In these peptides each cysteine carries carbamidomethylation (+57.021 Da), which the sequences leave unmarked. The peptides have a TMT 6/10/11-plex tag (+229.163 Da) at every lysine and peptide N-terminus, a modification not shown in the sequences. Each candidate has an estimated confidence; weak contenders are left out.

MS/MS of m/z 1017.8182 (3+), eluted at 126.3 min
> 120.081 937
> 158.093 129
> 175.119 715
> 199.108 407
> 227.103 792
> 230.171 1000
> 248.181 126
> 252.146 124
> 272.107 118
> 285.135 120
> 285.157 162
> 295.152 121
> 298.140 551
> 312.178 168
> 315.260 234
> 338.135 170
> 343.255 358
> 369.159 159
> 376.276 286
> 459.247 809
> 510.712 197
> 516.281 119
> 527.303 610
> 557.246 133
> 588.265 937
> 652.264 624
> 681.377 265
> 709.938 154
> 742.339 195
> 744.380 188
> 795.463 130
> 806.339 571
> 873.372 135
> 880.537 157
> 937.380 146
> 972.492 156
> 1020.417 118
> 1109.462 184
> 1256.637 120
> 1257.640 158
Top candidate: M[+15.9949]CDPGMTAFEPEALGNLVEGLDFHR, 90%
Formula: C129[13C]4H204N33[15N]O42S3 | Explained intensity: 74% | Backbone bonds with an ion: 10 of 24 | From protein: Calcium/calmodulin-dependent protein kinase type II subunit alpha (Camk2a, P11798) | Residues: 372-396 | Protein's organism: Mus musculus | Observed mass: 3050.433 Da
Peak identities: tag ion (230.17), imm F (120.08), b3-CH4SO (588.27), y3 (459.25), internal-EP (227.10), y1 (175.12), b3 (652.26), b5 (806.34), internal-PEA (298.14), internal-EP-CO (199.11), b5-CH4SO (742.34), y6 (744.38), b8 (1109.46), y2 (312.18), internal-LGN (285.16), y11 isotope (1257.64), y8 (972.49), b6 (937.38), y4-NH3 (557.25), y1-NH3 (158.09), y2-NH3 (295.15), internal-FH (285.14), y11 (1256.64), b7-H2O (1020.42)

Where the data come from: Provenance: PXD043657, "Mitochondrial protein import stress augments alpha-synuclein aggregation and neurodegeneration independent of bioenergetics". Organism(s): Mus musculus. Conditions of this sample: material: spinal cord, Triton X-100 insoluble fraction; extract: 0.5% Triton X-100 insoluble fraction. Cleavage enzyme: trypsin. The spectra were recorded on Orbitrap Fusion Lumos.